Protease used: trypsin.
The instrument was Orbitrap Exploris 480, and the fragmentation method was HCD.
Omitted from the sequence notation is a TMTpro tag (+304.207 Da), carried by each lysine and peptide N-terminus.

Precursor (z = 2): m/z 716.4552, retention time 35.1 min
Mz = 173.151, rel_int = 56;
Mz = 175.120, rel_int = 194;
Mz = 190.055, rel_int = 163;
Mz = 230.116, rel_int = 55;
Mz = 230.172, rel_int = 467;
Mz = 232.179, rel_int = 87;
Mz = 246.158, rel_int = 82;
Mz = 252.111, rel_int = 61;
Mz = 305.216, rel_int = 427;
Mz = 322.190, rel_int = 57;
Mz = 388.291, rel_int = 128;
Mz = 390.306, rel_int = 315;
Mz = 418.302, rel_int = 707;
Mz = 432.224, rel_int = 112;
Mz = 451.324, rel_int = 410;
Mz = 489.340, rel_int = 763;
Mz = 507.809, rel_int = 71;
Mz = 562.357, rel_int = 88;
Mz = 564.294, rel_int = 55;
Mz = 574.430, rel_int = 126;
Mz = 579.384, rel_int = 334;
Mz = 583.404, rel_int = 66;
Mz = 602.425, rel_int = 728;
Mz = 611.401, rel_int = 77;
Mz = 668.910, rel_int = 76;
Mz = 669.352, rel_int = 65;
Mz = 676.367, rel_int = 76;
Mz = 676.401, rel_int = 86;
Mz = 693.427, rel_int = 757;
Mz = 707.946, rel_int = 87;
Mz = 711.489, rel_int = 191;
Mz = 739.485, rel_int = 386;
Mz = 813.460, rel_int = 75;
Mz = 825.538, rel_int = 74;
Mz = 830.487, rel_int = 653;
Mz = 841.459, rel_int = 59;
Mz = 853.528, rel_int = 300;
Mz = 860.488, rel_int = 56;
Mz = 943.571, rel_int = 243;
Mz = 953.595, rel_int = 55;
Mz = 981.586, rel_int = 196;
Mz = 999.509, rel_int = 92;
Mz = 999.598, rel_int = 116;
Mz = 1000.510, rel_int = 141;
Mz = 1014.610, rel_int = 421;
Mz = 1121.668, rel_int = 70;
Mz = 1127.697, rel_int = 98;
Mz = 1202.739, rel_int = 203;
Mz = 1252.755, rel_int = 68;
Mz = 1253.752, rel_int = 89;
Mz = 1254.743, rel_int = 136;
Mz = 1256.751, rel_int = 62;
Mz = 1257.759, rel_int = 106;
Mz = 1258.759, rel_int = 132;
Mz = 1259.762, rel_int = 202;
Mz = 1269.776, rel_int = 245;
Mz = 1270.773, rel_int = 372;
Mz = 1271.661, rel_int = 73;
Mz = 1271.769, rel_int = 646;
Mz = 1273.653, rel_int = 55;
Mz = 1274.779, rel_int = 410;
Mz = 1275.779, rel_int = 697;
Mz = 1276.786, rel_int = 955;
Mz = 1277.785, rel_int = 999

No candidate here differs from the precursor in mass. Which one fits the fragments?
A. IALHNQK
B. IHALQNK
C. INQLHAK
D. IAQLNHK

Candidate A: IALHNQK.

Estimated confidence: 99%
Annotation:
- y1, 451.324
- y2, 579.384
- y3, 693.427
- y4, 830.487
- y5, 943.571
- y6, 1014.610
- y6^2, 507.809
- b1, 418.302
- b2, 489.340
- b3, 602.425
- b4, 739.485
- b5, 853.528
- b6, 981.586
- y2-17, 562.357
- y3-17, 676.401
- y4-17, 813.460
- a1, 390.306
- a3, 574.430
- a4, 711.489
- a5, 825.538
- a6, 953.595
- precursor-17^2, 707.946
- internal-HN, 252.111
- internal-ALH, 322.190
- whole tag, 305.216